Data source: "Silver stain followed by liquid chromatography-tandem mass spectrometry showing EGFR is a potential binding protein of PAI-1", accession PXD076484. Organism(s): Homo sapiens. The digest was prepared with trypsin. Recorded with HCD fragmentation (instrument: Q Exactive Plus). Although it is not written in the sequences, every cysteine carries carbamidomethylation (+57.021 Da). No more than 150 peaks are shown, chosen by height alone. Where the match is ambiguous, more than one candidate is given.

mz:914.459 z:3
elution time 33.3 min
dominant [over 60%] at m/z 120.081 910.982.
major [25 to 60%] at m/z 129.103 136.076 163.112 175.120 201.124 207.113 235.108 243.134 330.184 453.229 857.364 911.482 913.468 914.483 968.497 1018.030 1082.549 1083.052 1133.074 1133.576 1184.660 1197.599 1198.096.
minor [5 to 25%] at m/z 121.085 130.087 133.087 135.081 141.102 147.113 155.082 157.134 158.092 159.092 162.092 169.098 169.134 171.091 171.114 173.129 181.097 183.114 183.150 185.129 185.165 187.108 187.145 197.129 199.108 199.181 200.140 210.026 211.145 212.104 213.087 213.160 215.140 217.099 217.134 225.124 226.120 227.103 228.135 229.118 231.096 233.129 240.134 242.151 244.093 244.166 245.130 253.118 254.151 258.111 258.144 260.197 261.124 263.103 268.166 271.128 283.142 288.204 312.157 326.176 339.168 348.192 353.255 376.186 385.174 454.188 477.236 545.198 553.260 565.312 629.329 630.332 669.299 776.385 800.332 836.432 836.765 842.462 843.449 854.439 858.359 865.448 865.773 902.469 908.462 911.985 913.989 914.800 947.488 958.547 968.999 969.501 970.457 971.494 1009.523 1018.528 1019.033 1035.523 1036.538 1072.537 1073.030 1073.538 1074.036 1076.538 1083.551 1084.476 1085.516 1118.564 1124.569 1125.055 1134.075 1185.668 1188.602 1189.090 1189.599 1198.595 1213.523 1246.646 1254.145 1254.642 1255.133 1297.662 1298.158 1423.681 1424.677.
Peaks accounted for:
imm F	120.081
imm F iso1	121.085
y1-NH3	158.092
LG internal	171.114
SL-CO internal	173.129
y1	175.120
SL-H2O internal	183.114
PL-CO internal	183.150
NL-CO internal	200.140
SL internal	201.124
a2	207.113
PL internal	211.145
ET-H2O internal	213.087
LE-CO internal	215.140
b2-H2O	217.099
LE-H2O internal	225.124
NL internal	228.135
EV internal	229.118
ET internal	231.096
b2	235.108
LE internal	243.134
EN internal	244.093
b3-H2O	330.184
b3	348.192
y3	453.229
b4	477.236
y5	669.299
y13²⁺	776.385
y21³⁺	836.432
y21³⁺ iso1	836.765
y14²⁺	854.439
y7	857.364
y7 iso1	858.359
y15-NH3²⁺	902.469
prec-H2O³⁺	908.462
y15²⁺	910.982
y15²⁺ iso1	911.482
y15²⁺ iso2	911.985
y16²⁺	968.497
y16²⁺ iso1	968.999
y16²⁺ iso2	969.501
y8	970.457
y17-NH3²⁺	1009.523
y17²⁺	1018.030
y17²⁺ iso1	1018.528
y17²⁺ iso2	1019.033
y18²⁺	1082.549
y18²⁺ iso1	1083.052
y18²⁺ iso2	1083.551
y19-NH3²⁺	1124.569
y19²⁺	1133.074
y19²⁺ iso1	1133.576
y19²⁺ iso2	1134.075
y20-H2O²⁺	1188.602
y20²⁺	1197.599
y20²⁺ iso1	1198.096
y20²⁺ iso2	1198.595
y10	1213.523
y21²⁺	1254.145
y21²⁺ iso1	1254.642
y21²⁺ iso2	1255.133
y22²⁺	1297.662
y22²⁺ iso1	1298.158
y12	1423.681
y12 iso1	1424.677
Assignment: FSLETEVDLRKPLENLGMTDMFR, probability 0.99
Mods: none | Molecular formula: C120H193N31O38S2 | From protein: Plasminogen activator inhibitor 1 (SERPINE1, P05121) | Protein positions: 301-323 | Taxon: Homo sapiens | Precursor neutral mass: 2740.355 Da